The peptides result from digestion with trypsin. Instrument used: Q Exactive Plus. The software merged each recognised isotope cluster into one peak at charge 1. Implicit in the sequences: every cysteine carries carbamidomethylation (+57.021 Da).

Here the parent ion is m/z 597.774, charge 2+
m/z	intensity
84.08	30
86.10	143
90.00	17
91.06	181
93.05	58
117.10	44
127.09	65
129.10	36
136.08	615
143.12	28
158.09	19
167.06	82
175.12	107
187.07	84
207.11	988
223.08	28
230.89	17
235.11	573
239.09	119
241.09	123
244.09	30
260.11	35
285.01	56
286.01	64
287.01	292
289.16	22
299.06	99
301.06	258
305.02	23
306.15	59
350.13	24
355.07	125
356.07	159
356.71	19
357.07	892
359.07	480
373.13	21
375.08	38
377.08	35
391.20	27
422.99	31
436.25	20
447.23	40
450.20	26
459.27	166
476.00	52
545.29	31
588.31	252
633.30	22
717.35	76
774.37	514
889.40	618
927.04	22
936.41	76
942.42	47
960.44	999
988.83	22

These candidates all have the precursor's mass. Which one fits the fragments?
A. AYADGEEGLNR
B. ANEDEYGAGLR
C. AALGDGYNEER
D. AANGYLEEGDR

A

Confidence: 99%
Fragment assignments: Imm-L/I (86.10), Imm-Y (136.08), y1-NH3 (158.09), y1 (175.12), int AD (187.07), a2 (207.11), b2 (235.11), int ADG (244.09), y2 (289.16), b3 (306.15), int YAD (350.13), int ADGE (373.13), y4 (459.27), y5 (588.31), y6 (717.35), y7 (774.37), y8 (889.40), y9-H2O (942.42), y9 (960.44)